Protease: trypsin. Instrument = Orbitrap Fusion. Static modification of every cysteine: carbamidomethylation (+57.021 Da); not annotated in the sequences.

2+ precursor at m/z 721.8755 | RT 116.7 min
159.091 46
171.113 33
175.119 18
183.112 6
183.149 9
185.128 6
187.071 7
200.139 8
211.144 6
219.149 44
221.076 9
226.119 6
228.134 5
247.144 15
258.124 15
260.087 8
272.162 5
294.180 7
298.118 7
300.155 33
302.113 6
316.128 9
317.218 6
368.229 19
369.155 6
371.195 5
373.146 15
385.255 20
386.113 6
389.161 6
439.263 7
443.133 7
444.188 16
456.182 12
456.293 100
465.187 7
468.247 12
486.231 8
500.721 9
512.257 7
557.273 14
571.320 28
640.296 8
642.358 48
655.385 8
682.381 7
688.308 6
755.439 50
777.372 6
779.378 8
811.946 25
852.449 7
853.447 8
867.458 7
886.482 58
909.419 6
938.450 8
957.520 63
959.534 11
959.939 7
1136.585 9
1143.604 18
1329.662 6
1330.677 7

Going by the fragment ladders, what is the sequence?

Precursor (2+) at m/z 721.8755: neutral mass 1441.736 Da.

From the C-terminus, the y series, with water plus one proton (19.018) as its origin:
y1 175.119: +156.101 = R
y3 385.255: +210.136 = a mass that would fit L/I + P
y4 456.293: +71.038 = A
y5 571.320: +115.027 = D
y6 642.358: +71.038 = A
y7 755.439: +113.081 = L/I
y8 886.482: +131.043 = M
y9 957.520: +71.038 = A
y10 1143.604: +186.084 = W
y12 1329.662: +186.058 = a mass that would fit A + D, or E + G
Beyond the last y ion, up to the whole peptide (MH+): 113.08 = L/I

The b-ion series, read from the N-terminus, with a start of 1.007 (one proton):
b2 171.113: +170.106 = a mass that would fit A + V, or G + L/I
b3 300.155: +129.042 = E
b4 486.231: +186.076 = W
b5 557.273: +71.042 = A
b6 688.308: +131.035 = M

Between the cleavages of b 171.113 and y 1329.662, by the precursor mass: 57.02 = G

So far the sequence reads LGEWAMLADA<gap 210.136>R, with masses in place of the unread parts. L = Leu or Ile.

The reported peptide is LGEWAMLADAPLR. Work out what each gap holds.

210.136 = PL (calculated 210.137)
Calculated mass 1441.739 Da; observed 1441.736 Da.

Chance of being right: 99%
Annotation: 159.091 (immonium W), 171.113 (b2), 175.119 (y1), 183.149 (PL-CO internal), 185.128 (LA internal), 187.071 (GE internal), 211.144 (PL internal), 258.124 (WA internal), 272.162 (a3), 298.118 (EW-H2O internal), 300.155 (b3), 316.128 (EW internal), 368.229 (y3-NH3), 371.195 (LADA internal), 385.255 (y3), 439.263 (y4-NH3), 444.188 (GEWA internal), 456.293 (y4), 486.231 (b4), 557.273 (b5), 571.320 (y5), 642.358 (y6), 688.308 (b6), 755.439 (y7), 886.482 (y8), 957.520 (y9), 1143.604 (y10), 1329.662 (y12), 1330.677 (y12 isotope)